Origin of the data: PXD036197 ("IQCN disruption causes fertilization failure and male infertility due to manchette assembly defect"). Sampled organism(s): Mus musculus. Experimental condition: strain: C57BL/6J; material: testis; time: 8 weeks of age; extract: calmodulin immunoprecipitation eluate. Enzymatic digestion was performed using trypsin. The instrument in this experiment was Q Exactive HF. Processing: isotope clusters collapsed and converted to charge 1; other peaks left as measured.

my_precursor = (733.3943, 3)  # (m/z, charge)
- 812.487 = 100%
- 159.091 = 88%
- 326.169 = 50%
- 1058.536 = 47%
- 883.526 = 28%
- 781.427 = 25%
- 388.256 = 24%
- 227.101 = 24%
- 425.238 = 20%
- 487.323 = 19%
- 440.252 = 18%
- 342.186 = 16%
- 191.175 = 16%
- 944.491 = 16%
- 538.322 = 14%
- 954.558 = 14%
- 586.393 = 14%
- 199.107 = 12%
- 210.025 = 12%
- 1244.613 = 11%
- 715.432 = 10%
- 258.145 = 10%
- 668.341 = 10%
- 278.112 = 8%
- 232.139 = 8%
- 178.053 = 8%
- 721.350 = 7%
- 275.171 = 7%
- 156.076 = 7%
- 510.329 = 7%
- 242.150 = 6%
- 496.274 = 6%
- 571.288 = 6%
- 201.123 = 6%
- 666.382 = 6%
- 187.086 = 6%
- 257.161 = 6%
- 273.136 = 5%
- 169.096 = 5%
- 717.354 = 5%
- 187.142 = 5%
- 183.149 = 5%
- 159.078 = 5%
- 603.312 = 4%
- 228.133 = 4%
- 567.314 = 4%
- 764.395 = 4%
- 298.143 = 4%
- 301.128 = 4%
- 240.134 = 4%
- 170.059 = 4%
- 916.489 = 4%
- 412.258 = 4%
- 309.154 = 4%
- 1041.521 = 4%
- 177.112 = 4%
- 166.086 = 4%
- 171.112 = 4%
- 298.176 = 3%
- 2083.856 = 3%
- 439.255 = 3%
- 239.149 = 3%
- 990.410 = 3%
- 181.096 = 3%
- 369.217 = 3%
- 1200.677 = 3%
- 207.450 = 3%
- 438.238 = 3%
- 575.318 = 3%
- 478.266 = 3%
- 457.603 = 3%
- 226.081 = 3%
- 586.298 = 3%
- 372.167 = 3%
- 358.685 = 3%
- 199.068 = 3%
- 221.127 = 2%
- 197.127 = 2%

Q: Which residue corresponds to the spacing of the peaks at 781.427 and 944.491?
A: Subtraction gives 163.064, which matches the residue mass of tyrosine (Y) (163.063).

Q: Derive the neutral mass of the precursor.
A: By the relation M = (m/z − 1.00728) × 3, M is 2197.161 Da.

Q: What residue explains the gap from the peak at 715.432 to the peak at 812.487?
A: Delta = 97.055; match: proline (P) (residue mass 97.053).

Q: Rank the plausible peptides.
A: MPLPTQLYNWAAPEVVLQK, high

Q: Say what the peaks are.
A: 275.171 is y2; 388.256 is y3; 487.323 is y4; 586.393 is y5; 715.432 is y6; 812.487 is y7; 883.526 is y8; 954.558 is y9; 342.186 is b3; 668.341 is b6; 781.427 is b7; 944.491 is b8; 1058.536 is b9; 1244.613 is b10; 257.161 is y2-H2O; 258.145 is y2-NH3; 764.395 is b7-NH3; 169.096 is AP internal; 171.112 is PT-CO internal; 181.096 is PT-H2O internal; 199.107 is PT internal; 227.101 is PE internal; 240.134 is AAP internal; 242.150 is QL internal; 273.136 is NW-CO internal; 278.112 is YN internal; 301.128 is NW internal; 326.169 is PEV internal; 372.167 is NWA internal; 425.238 is PEVV internal; 440.252 is LPTQ internal; 538.322 is PEVVL internal; 603.312 is PTQLY internal; 666.382 is PEVVLQ internal; 717.354 is PTQLYN internal; 159.091 is imm. W

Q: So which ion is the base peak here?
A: m/z 812.487 is labelled y7, which refers to the last 7 residues (PEVVLQK), charge 1+.